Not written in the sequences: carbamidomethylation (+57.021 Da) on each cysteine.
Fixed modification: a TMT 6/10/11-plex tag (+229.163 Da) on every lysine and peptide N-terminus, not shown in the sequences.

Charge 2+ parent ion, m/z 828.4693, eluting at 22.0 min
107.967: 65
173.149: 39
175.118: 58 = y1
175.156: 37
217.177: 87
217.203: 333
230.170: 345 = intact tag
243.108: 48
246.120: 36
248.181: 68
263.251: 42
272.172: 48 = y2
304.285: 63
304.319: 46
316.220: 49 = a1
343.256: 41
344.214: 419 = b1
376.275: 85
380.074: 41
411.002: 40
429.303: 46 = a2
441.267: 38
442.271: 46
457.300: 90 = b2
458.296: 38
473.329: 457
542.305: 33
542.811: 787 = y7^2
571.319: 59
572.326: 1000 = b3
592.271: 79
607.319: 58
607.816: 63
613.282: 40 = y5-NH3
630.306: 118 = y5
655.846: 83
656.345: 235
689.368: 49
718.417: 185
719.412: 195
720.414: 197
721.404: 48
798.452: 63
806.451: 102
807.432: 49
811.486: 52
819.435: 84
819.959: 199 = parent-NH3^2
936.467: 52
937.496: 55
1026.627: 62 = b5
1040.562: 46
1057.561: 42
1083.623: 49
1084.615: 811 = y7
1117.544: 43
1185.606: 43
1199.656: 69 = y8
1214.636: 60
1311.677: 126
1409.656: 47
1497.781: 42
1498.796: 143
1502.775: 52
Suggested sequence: NIDPKPCTPR - 95%
Modifications: only the fixed ones | Mass error: +0.6 ppm | Bonds covered: 6 of 9 | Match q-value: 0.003 | Protein: DAZ associated protein 1 (Dazap1, A0A8I6ANV1) | Protein positions: 110-119 | Stretches of unproven order: P4-K5, P6-T8

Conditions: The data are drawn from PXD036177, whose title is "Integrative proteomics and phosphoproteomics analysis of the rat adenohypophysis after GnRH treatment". Sample organism: Rattus norvegicus. Sample details: material: adenohypophysis; multiplexed conditions: negative control and GnRH (gonadorelin) treated. Digestion: trypsin. For these measurements the instrument was Q Exactive HF and fragmentation was done by HCD.